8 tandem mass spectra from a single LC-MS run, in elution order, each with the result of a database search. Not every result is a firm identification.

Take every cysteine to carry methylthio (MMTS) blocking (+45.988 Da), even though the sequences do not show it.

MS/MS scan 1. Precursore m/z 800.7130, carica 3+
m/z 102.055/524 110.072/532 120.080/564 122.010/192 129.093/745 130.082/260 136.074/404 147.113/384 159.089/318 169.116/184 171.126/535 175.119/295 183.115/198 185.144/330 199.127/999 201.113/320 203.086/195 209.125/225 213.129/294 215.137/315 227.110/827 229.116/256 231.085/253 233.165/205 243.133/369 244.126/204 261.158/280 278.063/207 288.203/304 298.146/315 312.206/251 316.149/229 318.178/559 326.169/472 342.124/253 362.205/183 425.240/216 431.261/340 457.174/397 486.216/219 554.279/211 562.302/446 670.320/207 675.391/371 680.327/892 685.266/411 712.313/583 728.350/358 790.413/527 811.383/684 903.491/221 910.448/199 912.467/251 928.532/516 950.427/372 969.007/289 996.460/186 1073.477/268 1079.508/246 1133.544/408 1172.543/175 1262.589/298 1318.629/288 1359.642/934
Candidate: IEGDAPEVVEPEDDLDIMLGNK at M+2 (prob. 0.90)
Share of listed intensity explained: 43% | Bond coverage: 16 of 21 | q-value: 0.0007
Fragment matches:
m/z 102.055/524 [Imm-E] 110.072/532 [unassigned] 120.080/564 [unassigned] 122.010/192 [unassigned] 129.093/745 [unassigned] 130.082/260 [unassigned] 136.074/404 [unassigned] 147.113/384 [y(1)] 159.089/318 [unassigned] 169.116/184 [unassigned] 171.126/535 [unassigned] 175.119/295 [unassigned] 183.115/198 [unassigned] 185.144/330 [unassigned] 199.127/999 [unassigned] 201.113/320 [unassigned] 203.086/195 [unassigned] 209.125/225 [unassigned] 213.129/294 [unassigned] 215.137/315 [a(2)] 227.110/827 [unassigned] 229.116/256 [unassigned] 231.085/253 [unassigned] 233.165/205 [unassigned] 243.133/369 [b(2)] 244.126/204 [y(2)-NH3] 261.158/280 [y(2)] 278.063/207 [unassigned] 288.203/304 [unassigned] 298.146/315 [unassigned] 312.206/251 [unassigned] 316.149/229 [unassigned] 318.178/559 [y(3)] 326.169/472 [internal PEV] 342.124/253 [unassigned] 362.205/183 [unassigned] 425.240/216 [internal PEVV] 431.261/340 [y(4)] 457.174/397 [unassigned] 486.216/219 [b(5)] 554.279/211 [internal PEVVE] 562.302/446 [y(5)] 670.320/207 [unassigned] 675.391/371 [y(6)] 680.327/892 [y(12)++] 685.266/411 [internal PEDDLD] 712.313/583 [b(7)] 728.350/358 [unassigned] 790.413/527 [y(7)] 811.383/684 [b(8)] 903.491/221 [y(8)] 910.448/199 [b(9)] 912.467/251 [unassigned] 928.532/516 [unassigned] 950.427/372 [unassigned] 969.007/289 [unassigned] 996.460/186 [unassigned] 1073.477/268 [unassigned] 1079.508/246 [unassigned] 1133.544/408 [y(10)] 1172.543/175 [unassigned] 1262.589/298 [y(11)] 1318.629/288 [unassigned] 1359.642/934 [y(12)]

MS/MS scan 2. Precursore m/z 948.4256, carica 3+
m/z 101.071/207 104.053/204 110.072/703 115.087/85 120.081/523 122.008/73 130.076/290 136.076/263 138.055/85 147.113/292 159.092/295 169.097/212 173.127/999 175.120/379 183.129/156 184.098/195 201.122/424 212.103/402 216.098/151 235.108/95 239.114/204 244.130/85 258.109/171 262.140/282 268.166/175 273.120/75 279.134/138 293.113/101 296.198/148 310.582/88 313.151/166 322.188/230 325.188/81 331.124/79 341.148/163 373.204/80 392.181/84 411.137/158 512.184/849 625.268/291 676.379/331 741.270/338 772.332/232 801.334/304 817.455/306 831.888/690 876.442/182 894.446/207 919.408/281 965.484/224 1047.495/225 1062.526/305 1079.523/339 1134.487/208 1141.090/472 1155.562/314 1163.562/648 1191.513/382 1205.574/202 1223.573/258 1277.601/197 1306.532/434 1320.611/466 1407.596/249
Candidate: HTGPGLLSMANSGPNTN(+0.98)GSQFFITCDK at M+2 (prob. 0.90)
Share of listed intensity explained: 61% | Bond coverage: 18 of 26 | Protein: Peptidyl-prolyl cis-trans isomerase E (PPIE, A0A8V0Z3A2)
Fragment matches:
m/z 101.071/207 [Imm-Q] 104.053/204 [Imm-M] 110.072/703 [Imm-H] 115.087/85 [unassigned] 120.081/523 [Imm-F] 122.008/73 [unassigned] 130.076/290 [unassigned] 136.076/263 [unassigned] 138.055/85 [unassigned] 147.113/292 [y(1)] 159.092/295 [unassigned] 169.097/212 [unassigned] 173.127/999 [internal LS-CO] 175.120/379 [unassigned] 183.129/156 [unassigned] 184.098/195 [unassigned] 201.122/424 [internal LS] 212.103/402 [internal PN] 216.098/151 [internal NT] 235.108/95 [unassigned] 239.114/204 [b(2)] 244.130/85 [y(2)-H2O] 258.109/171 [unassigned] 262.140/282 [y(2)] 268.166/175 [internal PGL] 273.120/75 [internal ANS] 279.134/138 [unassigned] 293.113/101 [unassigned] 296.198/148 [unassigned] 310.582/88 [unassigned] 313.151/166 [internal PNT] 322.188/230 [unassigned] 325.188/81 [internal GPGL] 331.124/79 [internal NTN(+0.98)] 341.148/163 [unassigned] 373.204/80 [b(8)-H2O++] 392.181/84 [unassigned] 411.137/158 [y(3)] 512.184/849 [y(4)] 625.268/291 [y(5)] 676.379/331 [b(7)] 741.270/338 [unassigned] 772.332/232 [y(6)] 801.334/304 [y(14)-NH3++] 817.455/306 [unassigned] 831.888/690 [unassigned] 876.442/182 [b(9)-H2O] 894.446/207 [b(9)] 919.408/281 [y(7)] 965.484/224 [b(10)] 1047.495/225 [unassigned] 1062.526/305 [unassigned] 1079.523/339 [b(11)] 1134.487/208 [y(9)] 1141.090/472 [unassigned] 1155.562/314 [unassigned] 1163.562/648 [unassigned] 1191.513/382 [y(10)] 1205.574/202 [b(13)-H2O] 1223.573/258 [b(13)] 1277.601/197 [unassigned] 1306.532/434 [y(11)] 1320.611/466 [b(14)] 1407.596/249 [y(12)]

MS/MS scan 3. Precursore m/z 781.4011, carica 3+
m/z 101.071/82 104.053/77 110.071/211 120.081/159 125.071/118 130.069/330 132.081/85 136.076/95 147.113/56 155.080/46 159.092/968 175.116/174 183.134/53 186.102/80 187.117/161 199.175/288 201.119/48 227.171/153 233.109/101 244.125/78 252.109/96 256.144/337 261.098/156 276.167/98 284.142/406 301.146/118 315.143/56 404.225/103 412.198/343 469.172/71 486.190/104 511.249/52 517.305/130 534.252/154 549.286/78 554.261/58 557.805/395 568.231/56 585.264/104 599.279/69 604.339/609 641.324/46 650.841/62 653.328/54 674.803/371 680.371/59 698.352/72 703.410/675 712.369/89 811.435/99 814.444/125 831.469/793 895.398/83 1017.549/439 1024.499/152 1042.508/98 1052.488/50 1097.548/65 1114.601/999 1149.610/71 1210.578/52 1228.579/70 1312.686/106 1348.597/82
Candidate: IIN(+0.98)GQNAVSGSWPWQVSLQTR (prob. 0.75) or IINGQN(+0.98)AVSGSWPWQVSLQTR (prob. 0.25)
Protein: Chymotrypsin like (CTRL, A0A8V0ZU28)
Fragment matches for the leading candidate:
m/z 101.071/82 [Imm-Q] 104.053/77 [unassigned] 110.071/211 [unassigned] 120.081/159 [unassigned] 125.071/118 [unassigned] 130.069/330 [unassigned] 132.081/85 [unassigned] 136.076/95 [unassigned] 147.113/56 [unassigned] 155.080/46 [unassigned] 159.092/968 [Imm-W] 175.116/174 [y(1)] 183.134/53 [unassigned] 186.102/80 [unassigned] 187.117/161 [unassigned] 199.175/288 [unassigned] 201.119/48 [unassigned] 227.171/153 [unassigned] 233.109/101 [unassigned] 244.125/78 [unassigned] 252.109/96 [unassigned] 256.144/337 [internal WP-CO] 261.098/156 [unassigned] 276.167/98 [y(2)] 284.142/406 [internal WP] 301.146/118 [unassigned] 315.143/56 [internal WQ] 404.225/103 [y(3)] 412.198/343 [internal PWQ] 469.172/71 [unassigned] 486.190/104 [unassigned] 511.249/52 [unassigned] 517.305/130 [y(4)] 534.252/154 [unassigned] 549.286/78 [y(9)-NH3++] 554.261/58 [unassigned] 557.805/395 [y(9)++] 568.231/56 [unassigned] 585.264/104 [unassigned] 599.279/69 [unassigned] 604.339/609 [y(5)] 641.324/46 [b(6)] 650.841/62 [y(10)++] 653.328/54 [unassigned] 674.803/371 [unassigned] 680.371/59 [unassigned] 698.352/72 [unassigned] 703.410/675 [y(6)] 712.369/89 [b(7)] 811.435/99 [b(8)] 814.444/125 [y(7)-NH3] 831.469/793 [y(7)] 895.398/83 [unassigned] 1017.549/439 [y(8)] 1024.499/152 [b(11)-H2O] 1042.508/98 [b(11)] 1052.488/50 [unassigned] 1097.548/65 [unassigned] 1114.601/999 [y(9)] 1149.610/71 [unassigned] 1210.578/52 [b(12)-H2O] 1228.579/70 [b(12)] 1312.686/106 [unassigned] 1348.597/82 [unassigned]

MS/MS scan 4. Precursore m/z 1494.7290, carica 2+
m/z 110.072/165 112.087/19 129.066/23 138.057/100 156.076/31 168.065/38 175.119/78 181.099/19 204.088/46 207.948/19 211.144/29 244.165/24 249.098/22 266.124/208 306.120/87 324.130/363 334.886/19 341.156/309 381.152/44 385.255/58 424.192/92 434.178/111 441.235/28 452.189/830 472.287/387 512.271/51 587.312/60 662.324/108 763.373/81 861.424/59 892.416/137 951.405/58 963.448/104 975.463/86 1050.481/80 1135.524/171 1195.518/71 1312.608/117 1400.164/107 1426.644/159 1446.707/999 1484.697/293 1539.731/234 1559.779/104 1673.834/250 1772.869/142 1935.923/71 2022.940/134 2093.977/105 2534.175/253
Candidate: ADHQPLTEASYVNIPTIALCNTDSPLR at M+3 (prob. 0.99)
Share of listed intensity explained: 78% | Bond coverage: 16 of 26 | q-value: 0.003
Fragment matches:
m/z 110.072/165 [Imm-H] 112.087/19 [Imm-R-NH3] 129.066/23 [unassigned] 138.057/100 [unassigned] 156.076/31 [unassigned] 168.065/38 [unassigned] 175.119/78 [y(1)] 181.099/19 [unassigned] 204.088/46 [unassigned] 207.948/19 [unassigned] 211.144/29 [internal PL] 244.165/24 [unassigned] 249.098/22 [unassigned] 266.124/208 [internal HQ] 306.120/87 [b(3)-H2O] 324.130/363 [b(3)] 334.886/19 [unassigned] 341.156/309 [unassigned] 381.152/44 [internal DHQ] 385.255/58 [y(3)] 424.192/92 [a(4)] 434.178/111 [b(4)-H2O] 441.235/28 [internal PLTE] 452.189/830 [b(4)] 472.287/387 [y(4)] 512.271/51 [internal PLTEA] 587.312/60 [y(5)] 662.324/108 [b(6)] 763.373/81 [b(7)] 861.424/59 [unassigned] 892.416/137 [b(8)] 951.405/58 [y(8)] 963.448/104 [b(9)] 975.463/86 [unassigned] 1050.481/80 [b(10)] 1135.524/171 [y(10)] 1195.518/71 [b(11)-H2O] 1312.608/117 [b(12)] 1400.164/107 [unassigned] 1426.644/159 [b(13)] 1446.707/999 [y(13)] 1484.697/293 [precursor-NH3++] 1539.731/234 [b(14)] 1559.779/104 [y(14)] 1673.834/250 [y(15)] 1772.869/142 [unassigned] 1935.923/71 [unassigned] 2022.940/134 [unassigned] 2093.977/105 [unassigned] 2534.175/253 [unassigned]

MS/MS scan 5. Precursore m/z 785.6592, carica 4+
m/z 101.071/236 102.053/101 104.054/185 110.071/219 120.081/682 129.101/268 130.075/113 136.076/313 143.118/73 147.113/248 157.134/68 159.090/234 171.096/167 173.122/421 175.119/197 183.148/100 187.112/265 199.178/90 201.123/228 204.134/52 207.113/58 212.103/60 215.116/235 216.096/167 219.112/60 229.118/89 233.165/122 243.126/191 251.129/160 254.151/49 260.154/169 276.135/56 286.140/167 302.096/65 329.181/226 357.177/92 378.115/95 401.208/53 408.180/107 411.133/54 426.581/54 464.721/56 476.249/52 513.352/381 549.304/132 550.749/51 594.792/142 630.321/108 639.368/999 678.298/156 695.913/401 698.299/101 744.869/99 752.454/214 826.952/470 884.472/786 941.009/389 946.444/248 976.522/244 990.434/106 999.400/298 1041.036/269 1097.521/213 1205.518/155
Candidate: KDGN(+0.98)ASGTTLLEALDCILPPTRPTDKPLR (prob. 0.80)
Fragment matches:
m/z 101.071/236 [unassigned] 102.053/101 [unassigned] 104.054/185 [unassigned] 110.071/219 [unassigned] 120.081/682 [unassigned] 129.101/268 [unassigned] 130.075/113 [unassigned] 136.076/313 [unassigned] 143.118/73 [unassigned] 147.113/248 [unassigned] 157.134/68 [unassigned] 159.090/234 [unassigned] 171.096/167 [unassigned] 173.122/421 [unassigned] 175.119/197 [y(1)] 183.148/100 [unassigned] 187.112/265 [unassigned] 199.178/90 [unassigned] 201.123/228 [internal LD-CO] 204.134/52 [unassigned] 207.113/58 [unassigned] 212.103/60 [unassigned] 215.116/235 [unassigned] 216.096/167 [internal ASG] 219.112/60 [unassigned] 229.118/89 [internal LD] 233.165/122 [unassigned] 243.126/191 [unassigned] 251.129/160 [unassigned] 254.151/49 [unassigned] 260.154/169 [unassigned] 276.135/56 [unassigned] 286.140/167 [unassigned] 302.096/65 [unassigned] 329.181/226 [unassigned] 357.177/92 [unassigned] 378.115/95 [internal LDC] 401.208/53 [unassigned] 408.180/107 [b(9)-H2O++] 411.133/54 [unassigned] 426.581/54 [y(11)+++] 464.721/56 [b(10)-H2O++] 476.249/52 [unassigned] 513.352/381 [y(4)] 549.304/132 [unassigned] 550.749/51 [unassigned] 594.792/142 [b(12)++] 630.321/108 [b(13)++] 639.368/999 [y(11)++] 678.298/156 [unassigned] 695.913/401 [y(12)++] 698.299/101 [unassigned] 744.869/99 [unassigned] 752.454/214 [y(13)++] 826.952/470 [y(14)++] 884.472/786 [y(15)++] 941.009/389 [y(16)++] 946.444/248 [b(10)] 976.522/244 [y(17)++] 990.434/106 [unassigned] 999.400/298 [unassigned] 1041.036/269 [y(18)++] 1097.521/213 [unassigned] 1205.518/155 [unassigned]

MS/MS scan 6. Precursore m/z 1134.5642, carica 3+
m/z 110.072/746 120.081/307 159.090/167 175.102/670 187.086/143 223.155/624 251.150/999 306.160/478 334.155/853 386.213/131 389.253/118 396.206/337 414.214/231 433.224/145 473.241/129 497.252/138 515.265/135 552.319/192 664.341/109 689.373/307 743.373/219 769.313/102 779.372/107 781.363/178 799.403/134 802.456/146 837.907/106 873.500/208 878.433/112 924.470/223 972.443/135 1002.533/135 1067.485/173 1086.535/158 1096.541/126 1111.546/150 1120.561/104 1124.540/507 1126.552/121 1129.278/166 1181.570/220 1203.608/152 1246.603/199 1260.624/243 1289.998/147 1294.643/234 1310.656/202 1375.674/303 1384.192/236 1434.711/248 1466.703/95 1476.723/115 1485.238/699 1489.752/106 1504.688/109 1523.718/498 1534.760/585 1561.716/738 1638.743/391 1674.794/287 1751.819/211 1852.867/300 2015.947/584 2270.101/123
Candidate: FWVTTFVNHPQVSALLGEEDEEALHYLTR (prob. 0.99)
Precursor error: -0.6 ppm | Share of listed intensity explained: 59% | Bond coverage: 17 of 28 | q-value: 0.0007
Fragment matches:
m/z 110.072/746 [Imm-H] 120.081/307 [Imm-F] 159.090/167 [Imm-W] 175.102/670 [unassigned] 187.086/143 [unassigned] 223.155/624 [internal LH-CO] 251.150/999 [internal LH] 306.160/478 [a(2)] 334.155/853 [b(2)] 386.213/131 [unassigned] 389.253/118 [y(3)] 396.206/337 [unassigned] 414.214/231 [internal LHY] 433.224/145 [b(3)] 473.241/129 [unassigned] 497.252/138 [unassigned] 515.265/135 [internal HYLT] 552.319/192 [y(4)] 664.341/109 [unassigned] 689.373/307 [y(5)] 743.373/219 [unassigned] 769.313/102 [unassigned] 779.372/107 [unassigned] 781.363/178 [y(13)++] 799.403/134 [b(14)-NH3++] 802.456/146 [y(6)] 837.907/106 [y(14)++] 873.500/208 [y(7)] 878.433/112 [unassigned] 924.470/223 [unassigned] 972.443/135 [unassigned] 1002.533/135 [y(8)] 1067.485/173 [unassigned] 1086.535/158 [unassigned] 1096.541/126 [unassigned] 1111.546/150 [unassigned] 1120.561/104 [unassigned] 1124.540/507 [unassigned] 1126.552/121 [y(20)-H2O++] 1129.278/166 [unassigned] 1181.570/220 [unassigned] 1203.608/152 [unassigned] 1246.603/199 [y(10)] 1260.624/243 [unassigned] 1289.998/147 [unassigned] 1294.643/234 [unassigned] 1310.656/202 [y(23)++] 1375.674/303 [y(11)] 1384.192/236 [y(24)++] 1434.711/248 [y(25)++] 1466.703/95 [unassigned] 1476.723/115 [y(26)-NH3++] 1485.238/699 [y(26)++] 1489.752/106 [unassigned] 1504.688/109 [y(12)] 1523.718/498 [unassigned] 1534.760/585 [y(27)++] 1561.716/738 [y(13)] 1638.743/391 [unassigned] 1674.794/287 [y(14)] 1751.819/211 [unassigned] 1852.867/300 [unassigned] 2015.947/584 [unassigned] 2270.101/123 [y(20)]

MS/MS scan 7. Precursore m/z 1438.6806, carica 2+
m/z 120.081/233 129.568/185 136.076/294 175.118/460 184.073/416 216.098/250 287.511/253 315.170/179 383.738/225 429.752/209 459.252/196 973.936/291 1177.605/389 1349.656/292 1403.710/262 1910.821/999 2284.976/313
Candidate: NTVYLLFNPWCEGDIVFLSNEAER at M+1 (prob. 0.90)
Share of listed intensity explained: 63% | Bond coverage: 7 of 23 | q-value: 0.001 | Protein: Protein-glutamine gamma-glutamyltransferase 4 (TGM4, A0A1D5P5P9)
Fragment matches:
m/z 120.081/233 [Imm-F] 129.568/185 [unassigned] 136.076/294 [Imm-Y] 175.118/460 [y(1)] 184.073/416 [unassigned] 216.098/250 [b(2)] 287.511/253 [unassigned] 315.170/179 [b(3)] 383.738/225 [unassigned] 429.752/209 [unassigned] 459.252/196 [unassigned] 973.936/291 [unassigned] 1177.605/389 [y(10)] 1349.656/292 [y(12)] 1403.710/262 [unassigned] 1910.821/999 [y(16)] 2284.976/313 [y(19)]

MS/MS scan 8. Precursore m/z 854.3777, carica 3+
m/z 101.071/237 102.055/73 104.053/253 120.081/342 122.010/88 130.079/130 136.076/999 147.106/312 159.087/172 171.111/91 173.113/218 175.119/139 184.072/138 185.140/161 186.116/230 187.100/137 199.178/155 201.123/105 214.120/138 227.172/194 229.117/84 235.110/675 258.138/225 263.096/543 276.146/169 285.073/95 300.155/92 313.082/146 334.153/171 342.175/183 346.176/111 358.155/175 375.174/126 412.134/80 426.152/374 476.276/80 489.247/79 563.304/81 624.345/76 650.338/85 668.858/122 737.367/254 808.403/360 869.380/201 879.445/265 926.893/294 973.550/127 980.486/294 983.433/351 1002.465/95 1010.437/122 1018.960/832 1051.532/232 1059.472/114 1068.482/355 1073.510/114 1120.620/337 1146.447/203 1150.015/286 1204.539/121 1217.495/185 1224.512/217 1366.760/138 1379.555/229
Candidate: LCYVALDFEQEMATAASSSSLEK and a sodium ion in place of a proton (+21.982 Da), position not fixed by the fragments (prob. 0.90)
Fragment matches:
m/z 101.071/237 [Imm-Q] 102.055/73 [Imm-E] 104.053/253 [Imm-M] 120.081/342 [Imm-F] 122.010/88 [unassigned] 130.079/130 [unassigned] 136.076/999 [Imm-Y] 147.106/312 [unassigned] 159.087/172 [unassigned] 171.111/91 [internal VA] 173.113/218 [unassigned] 175.119/139 [unassigned] 184.072/138 [unassigned] 185.140/161 [unassigned] 186.116/230 [y(3)-H2O++] 187.100/137 [unassigned] 199.178/155 [unassigned] 201.123/105 [internal SL] 214.120/138 [unassigned] 227.172/194 [unassigned] 229.117/84 [internal LD] 235.110/675 [unassigned] 258.138/225 [unassigned] 263.096/543 [unassigned] 276.146/169 [unassigned] 285.073/95 [unassigned] 300.155/92 [internal ALD] 313.082/146 [unassigned] 334.153/171 [unassigned] 342.175/183 [unassigned] 346.176/111 [unassigned] 358.155/175 [unassigned] 375.174/126 [unassigned] 412.134/80 [internal CYV] 426.152/374 [b(3)] 476.276/80 [y(4)] 489.247/79 [unassigned] 563.304/81 [y(5)] 624.345/76 [unassigned] 650.338/85 [y(6)] 668.858/122 [unassigned] 737.367/254 [y(7)] 808.403/360 [y(8)] 869.380/201 [y(16)++] 879.445/265 [y(9)] 926.893/294 [y(17)++] 973.550/127 [unassigned] 980.486/294 [y(10)] 983.433/351 [y(18)++] 1002.465/95 [unassigned] 1010.437/122 [y(19)-NH3++] 1018.960/832 [y(19)++] 1051.532/232 [y(11)] 1059.472/114 [y(20)-H2O++] 1068.482/355 [y(20)++] 1073.510/114 [unassigned] 1120.620/337 [unassigned] 1146.447/203 [unassigned] 1150.015/286 [y(21)++] 1204.539/121 [unassigned] 1217.495/185 [unassigned] 1224.512/217 [y(22)++] 1366.760/138 [unassigned] 1379.555/229 [b(11)]

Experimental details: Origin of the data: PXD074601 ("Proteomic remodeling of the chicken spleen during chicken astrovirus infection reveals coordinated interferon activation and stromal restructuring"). Species of origin: Gallus gallus. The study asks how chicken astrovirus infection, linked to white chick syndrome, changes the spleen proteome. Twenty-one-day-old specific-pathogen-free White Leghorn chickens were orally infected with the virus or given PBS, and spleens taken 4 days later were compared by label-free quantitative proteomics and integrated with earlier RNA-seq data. Sample details: strain: specific-pathogen-free White Leghorn; material: spleen; time: 4 days post-infection. The protein sample was treated with trypsin for digestion. Instrument | Q Exactive.